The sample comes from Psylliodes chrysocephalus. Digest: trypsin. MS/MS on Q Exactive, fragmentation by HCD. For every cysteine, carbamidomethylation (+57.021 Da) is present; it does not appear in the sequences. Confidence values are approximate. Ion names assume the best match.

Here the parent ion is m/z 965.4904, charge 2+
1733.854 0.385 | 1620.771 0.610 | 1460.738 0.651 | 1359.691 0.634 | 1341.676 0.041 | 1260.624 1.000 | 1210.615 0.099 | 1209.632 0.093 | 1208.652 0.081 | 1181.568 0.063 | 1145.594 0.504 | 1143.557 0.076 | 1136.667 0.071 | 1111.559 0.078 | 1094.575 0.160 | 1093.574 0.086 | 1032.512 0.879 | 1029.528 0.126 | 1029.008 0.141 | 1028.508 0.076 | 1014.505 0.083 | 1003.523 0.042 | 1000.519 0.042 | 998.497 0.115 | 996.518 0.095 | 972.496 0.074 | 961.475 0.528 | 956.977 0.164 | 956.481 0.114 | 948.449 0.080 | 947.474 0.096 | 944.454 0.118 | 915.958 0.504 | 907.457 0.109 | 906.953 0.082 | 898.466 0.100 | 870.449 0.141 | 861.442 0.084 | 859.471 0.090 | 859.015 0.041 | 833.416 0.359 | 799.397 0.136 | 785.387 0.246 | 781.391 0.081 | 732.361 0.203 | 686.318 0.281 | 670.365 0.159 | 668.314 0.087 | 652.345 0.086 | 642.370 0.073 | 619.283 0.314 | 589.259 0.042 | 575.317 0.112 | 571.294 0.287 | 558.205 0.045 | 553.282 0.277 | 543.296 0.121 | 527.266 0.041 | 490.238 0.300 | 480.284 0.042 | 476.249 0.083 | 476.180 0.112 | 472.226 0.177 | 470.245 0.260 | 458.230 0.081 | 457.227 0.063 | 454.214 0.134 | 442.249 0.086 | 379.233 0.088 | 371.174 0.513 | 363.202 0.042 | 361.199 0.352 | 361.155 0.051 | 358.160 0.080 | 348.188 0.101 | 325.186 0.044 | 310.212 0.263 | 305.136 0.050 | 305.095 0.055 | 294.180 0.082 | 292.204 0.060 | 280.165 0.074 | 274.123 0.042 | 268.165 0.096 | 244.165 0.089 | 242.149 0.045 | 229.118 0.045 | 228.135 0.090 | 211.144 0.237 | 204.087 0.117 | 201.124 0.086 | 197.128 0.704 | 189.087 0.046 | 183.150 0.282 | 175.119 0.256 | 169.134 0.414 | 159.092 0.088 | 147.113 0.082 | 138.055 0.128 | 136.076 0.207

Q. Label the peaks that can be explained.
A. y1+ +R = 175.119, y2+ +W = 361.199, y3+ +E = 490.238, y4+ +E = 619.283, y5+ +I = 732.361, y6+ +T = 833.416, y7+ +Q = 961.475, y8+ +A = 1032.512, y9+ +L = 1145.594, y10+ +D = 1260.624, y11+ +V = 1359.691, y12+ +T = 1460.738, y13+ +C = 1620.771, y14+ +L = 1733.854, y15++ +P = 915.958, b2+ +VP = 197.128, b3+ +L = 310.212, b4+ +C = 470.245, b5+ +T = 571.294, b6+ +V = 670.365, b7+ +D = 785.387, b8+ +L = 898.466, y3-H2O+ = 472.226, y7-NH3+ = 944.454, y8-H2O+ = 1014.505, y11-H2O+ = 1341.676, y15-H2O++ = 906.953, b3-H2O+ = 292.204, b5-H2O+ = 553.282, b6-H2O+ = 652.345, a2+ = 169.134, a4+ = 442.249, a5+ = 543.296, a6+ = 642.370, parent-H2O++ = 956.481, parent-NH3++ = 956.977, PL-CO internal = 183.150, TV internal = 201.124, PL internal = 211.144, DL internal = 229.118, LC internal = 274.123, CTV internal = 361.155, PLC internal = 371.174, CTVD internal = 476.180, PLCTVD internal = 686.318, W immonium = 159.092, y15-H2O++ 13C = 907.457

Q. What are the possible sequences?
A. VPLCTVDLAQTIEEWR (near certain)